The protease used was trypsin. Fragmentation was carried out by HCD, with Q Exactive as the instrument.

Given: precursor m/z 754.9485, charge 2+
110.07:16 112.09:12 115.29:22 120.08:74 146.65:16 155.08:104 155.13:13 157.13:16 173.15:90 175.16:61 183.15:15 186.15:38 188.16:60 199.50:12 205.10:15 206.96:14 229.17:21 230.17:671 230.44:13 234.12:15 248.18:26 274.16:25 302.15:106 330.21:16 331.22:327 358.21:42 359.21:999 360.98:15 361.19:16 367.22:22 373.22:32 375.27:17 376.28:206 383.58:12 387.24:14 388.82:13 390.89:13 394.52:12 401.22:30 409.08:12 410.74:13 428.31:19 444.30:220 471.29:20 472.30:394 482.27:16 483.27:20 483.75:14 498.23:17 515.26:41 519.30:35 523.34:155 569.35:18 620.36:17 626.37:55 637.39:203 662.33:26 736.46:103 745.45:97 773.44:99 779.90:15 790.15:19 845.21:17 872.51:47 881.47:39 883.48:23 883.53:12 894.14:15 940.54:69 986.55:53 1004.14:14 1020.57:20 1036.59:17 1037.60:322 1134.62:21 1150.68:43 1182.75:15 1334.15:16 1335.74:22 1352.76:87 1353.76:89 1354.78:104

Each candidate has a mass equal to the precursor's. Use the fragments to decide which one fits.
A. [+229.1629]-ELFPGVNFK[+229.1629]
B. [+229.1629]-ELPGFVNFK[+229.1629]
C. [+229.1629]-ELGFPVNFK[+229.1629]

Candidate B: [+229.1629]-ELPGFVNFK[+229.1629].

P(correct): 99%
Peaks accounted for: 376.28 (y1), 523.34 (y2), 637.39 (y3), 736.46 (y4), 883.53 (y5), 940.54 (y6), 1037.60 (y7), 519.30 (y7²⁺), 1150.68 (y8), 359.21 (b1), 472.30 (b2), 569.35 (b3), 626.37 (b4), 773.44 (b5), 872.51 (b6), 986.55 (b7), 620.36 (y3-NH3), 1020.57 (y7-NH3), 331.22 (a1), 444.30 (a2), 745.45 (a5), 155.08 (internal-PG), 205.10 (internal-GF), 302.15 (internal-PGF), 361.19 (internal-FVN), 401.22 (internal-PGFV), 515.26 (internal-PGFVN), 662.33 (internal-PGFVNF), 120.08 (imm F), 230.17 (intact tag)